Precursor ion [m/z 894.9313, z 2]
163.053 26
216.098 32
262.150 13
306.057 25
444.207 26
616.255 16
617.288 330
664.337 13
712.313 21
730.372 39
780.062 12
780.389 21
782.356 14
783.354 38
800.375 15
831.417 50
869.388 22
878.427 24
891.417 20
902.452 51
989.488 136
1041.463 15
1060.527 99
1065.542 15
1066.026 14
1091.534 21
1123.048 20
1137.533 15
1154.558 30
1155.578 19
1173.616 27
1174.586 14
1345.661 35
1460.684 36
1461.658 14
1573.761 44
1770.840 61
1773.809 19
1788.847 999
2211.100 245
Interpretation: NTLN(deam)GDLASATIPEESR
Probability: 0.99
Modifications: deamidation on N4
Formula: C73H121N21O31
Monoisotopic mass: 1787.8537 Da
Explained intensity: 77%
Organism: Homo sapiens
Observed mass: 1787.848 Da
Order not fixed by the main ion series: N1-T2, G5-D6, P13-E15, S16-R17
Labelled peaks: 262.15 y2 | 617.29 y5 | 730.37 y6 | 831.42 y7 | 902.45 y8 | 989.49 y9 | 1060.53 y10 | 1173.62 y11 | 1345.66 y13 | 1460.68 y14 | 1573.76 y15 | 216.10 b2 | 444.21 b4 | 616.26 b6 | 800.38 b8 | 712.31 b7-NH3 | 782.36 b8-H2O | 783.35 b8-NH3 | 869.39 b9-H2O | 1154.56 b12-H2O | 1788.85 prec

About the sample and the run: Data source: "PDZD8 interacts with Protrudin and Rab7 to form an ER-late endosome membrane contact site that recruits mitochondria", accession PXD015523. This sample is of Homo sapiens origin. Protein cleavage by trypsin. Instrument | Q Exactive Plus. Processing: isotope clusters collapsed and converted to charge 1; other peaks left as measured.